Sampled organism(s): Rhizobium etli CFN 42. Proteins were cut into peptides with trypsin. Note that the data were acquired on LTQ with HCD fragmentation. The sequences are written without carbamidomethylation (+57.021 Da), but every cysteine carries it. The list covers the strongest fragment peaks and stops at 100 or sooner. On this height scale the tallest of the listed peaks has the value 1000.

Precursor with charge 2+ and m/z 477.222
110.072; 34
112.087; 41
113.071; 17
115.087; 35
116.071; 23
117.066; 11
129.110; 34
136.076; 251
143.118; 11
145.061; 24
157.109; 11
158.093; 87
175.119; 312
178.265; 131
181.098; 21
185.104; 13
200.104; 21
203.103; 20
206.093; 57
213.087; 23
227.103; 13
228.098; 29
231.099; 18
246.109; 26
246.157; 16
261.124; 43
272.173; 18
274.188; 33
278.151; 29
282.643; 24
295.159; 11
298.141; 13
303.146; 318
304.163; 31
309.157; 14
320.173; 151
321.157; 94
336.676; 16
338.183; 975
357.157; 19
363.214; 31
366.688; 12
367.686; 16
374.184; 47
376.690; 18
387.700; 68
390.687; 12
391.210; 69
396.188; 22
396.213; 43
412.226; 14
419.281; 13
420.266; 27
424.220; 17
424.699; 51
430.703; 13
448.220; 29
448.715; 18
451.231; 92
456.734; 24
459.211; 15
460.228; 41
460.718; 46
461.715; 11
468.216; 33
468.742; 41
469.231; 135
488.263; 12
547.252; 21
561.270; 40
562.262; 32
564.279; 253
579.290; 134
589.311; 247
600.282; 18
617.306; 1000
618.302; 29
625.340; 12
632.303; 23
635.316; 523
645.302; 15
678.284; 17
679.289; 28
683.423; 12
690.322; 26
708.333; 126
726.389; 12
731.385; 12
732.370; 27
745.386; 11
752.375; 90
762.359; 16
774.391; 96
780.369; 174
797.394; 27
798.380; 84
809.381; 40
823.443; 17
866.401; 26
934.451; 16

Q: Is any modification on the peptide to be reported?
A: No.

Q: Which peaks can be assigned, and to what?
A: 175.119 is y(1) +R | 304.163 is y(2) +E | 451.231 is y(3) +F | 579.290 is y(4) +Q | 708.333 is y(5) +E | 809.381 is y(6) +T | 866.401 is y(7) +G | 145.061 is b(2) +SG | 246.109 is b(3) +T | 157.109 is y(1)-H2O | 158.093 is y(1)-NH3 | 562.262 is y(4)-NH3 | 690.322 is y(5)-H2O | 396.188 is y(6)-H2O++ | 424.699 is y(7)-H2O++ | 228.098 is b(3)-H2O | 117.066 is a(2) | 468.216 is parent-H2O++ | 112.087 is immonium R-NH3

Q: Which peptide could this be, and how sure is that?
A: SGTEQFER
Confidence in the match: almost certain, 99%
Also possible: none in contention